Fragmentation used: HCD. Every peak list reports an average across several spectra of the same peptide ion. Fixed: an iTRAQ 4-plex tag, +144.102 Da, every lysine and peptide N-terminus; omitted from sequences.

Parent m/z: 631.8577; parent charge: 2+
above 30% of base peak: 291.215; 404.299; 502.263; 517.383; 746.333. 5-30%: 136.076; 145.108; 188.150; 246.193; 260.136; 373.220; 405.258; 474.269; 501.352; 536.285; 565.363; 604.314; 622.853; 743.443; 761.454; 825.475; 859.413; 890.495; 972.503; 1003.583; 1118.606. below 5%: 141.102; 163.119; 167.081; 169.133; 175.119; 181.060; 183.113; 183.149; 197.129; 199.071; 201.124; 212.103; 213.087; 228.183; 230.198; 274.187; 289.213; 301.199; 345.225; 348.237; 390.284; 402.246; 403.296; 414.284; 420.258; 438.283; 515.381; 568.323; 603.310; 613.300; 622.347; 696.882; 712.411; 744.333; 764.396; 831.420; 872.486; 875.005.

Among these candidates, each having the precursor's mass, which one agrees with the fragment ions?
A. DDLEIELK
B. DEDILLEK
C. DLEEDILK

Option C: DLEEDILK. Match counts for b and y ions: 6 for A, 5 for B and 12 for C.

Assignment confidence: high, 99%
Assignments:
291.215,y1
517.383,y3
746.333,b5
404.299,y2
502.263,b3
761.454,y5
622.853,precursor-H2O++
260.136,b1
859.413,b6
1003.583,y7
145.108,cleaved tag
890.495,y6
474.269,a3
373.220,b2
972.503,b7
743.443,y5-H2O
872.486,y6-H2O
274.187,y1-NH3
345.225,a2
831.420,a6
613.300,b4-H2O